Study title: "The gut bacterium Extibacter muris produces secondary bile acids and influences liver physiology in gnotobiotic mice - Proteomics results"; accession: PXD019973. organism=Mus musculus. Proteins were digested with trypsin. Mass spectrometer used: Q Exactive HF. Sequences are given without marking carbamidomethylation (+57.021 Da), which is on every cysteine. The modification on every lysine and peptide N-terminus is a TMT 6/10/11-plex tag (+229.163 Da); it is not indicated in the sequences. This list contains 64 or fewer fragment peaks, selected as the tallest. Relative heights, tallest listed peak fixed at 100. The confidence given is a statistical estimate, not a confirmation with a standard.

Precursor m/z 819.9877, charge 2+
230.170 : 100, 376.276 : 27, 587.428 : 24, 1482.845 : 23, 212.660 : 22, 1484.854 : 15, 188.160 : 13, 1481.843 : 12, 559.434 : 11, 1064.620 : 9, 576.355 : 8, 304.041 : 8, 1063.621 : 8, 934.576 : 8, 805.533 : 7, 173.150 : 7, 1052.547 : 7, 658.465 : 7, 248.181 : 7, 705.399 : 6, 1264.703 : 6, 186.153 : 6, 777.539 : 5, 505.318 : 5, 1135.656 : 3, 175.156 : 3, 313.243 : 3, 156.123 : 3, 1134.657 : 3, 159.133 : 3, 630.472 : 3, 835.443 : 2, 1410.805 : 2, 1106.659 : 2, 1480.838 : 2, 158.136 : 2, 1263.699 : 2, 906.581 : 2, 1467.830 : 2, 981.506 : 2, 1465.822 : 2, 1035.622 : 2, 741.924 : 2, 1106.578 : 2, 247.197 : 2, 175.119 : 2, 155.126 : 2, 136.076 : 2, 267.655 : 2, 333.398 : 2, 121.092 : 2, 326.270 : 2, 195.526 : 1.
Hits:
- KAFEEAEK (very high, 99%)
Modified residues: only the fixed ones
Precursor error: +0.7 ppm
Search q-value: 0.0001
From protein: Transitional endoplasmic reticulum ATPase (Vcp, Q01853)
Residues: 288-295
Order taken from the database: none
Peak labels:
230.170 : 100 intact tag, 376.276 : 27 y(1), 587.428 : 24 b(1), 1482.845 : 23 ?, 212.660 : 22 ?, 1484.854 : 15 ?, 188.160 : 13 ?, 1481.843 : 12 ?, 559.434 : 11 a(1), 1064.620 : 9 b(5) isotope, 576.355 : 8 y(3), 304.041 : 8 ?, 1063.621 : 8 b(5), 934.576 : 8 b(4), 805.533 : 7 b(3), 173.150 : 7 ?, 1052.547 : 7 y(7), 658.465 : 7 b(2), 248.181 : 7 ?, 705.399 : 6 y(4), 1264.703 : 6 ?, 186.153 : 6 ?, 777.539 : 5 a(3), 505.318 : 5 y(2), 1135.656 : 3 b(6) isotope, 175.156 : 3 ?, 313.243 : 3 ?, 156.123 : 3 ?, 1134.657 : 3 b(6), 159.133 : 3 ?, 630.472 : 3 a(2), 835.443 : 2 ?, 1410.805 : 2 ?, 1106.659 : 2 a(6), 1480.838 : 2 ?, 158.136 : 2 ?, 1263.699 : 2 b(7), 906.581 : 2 a(4), 1467.830 : 2 ?, 981.506 : 2 y(6), 1465.822 : 2 ?, 1035.622 : 2 a(5), 741.924 : 2 ?, 1106.578 : 2 ?, 247.197 : 2 ?, 175.119 : 2 ?, 155.126 : 2 ?, 136.076 : 2 ?, 267.655 : 2 ?, 333.398 : 2 ?, 121.092 : 2 ?, 326.270 : 2 ?, 195.526 : 1 ?.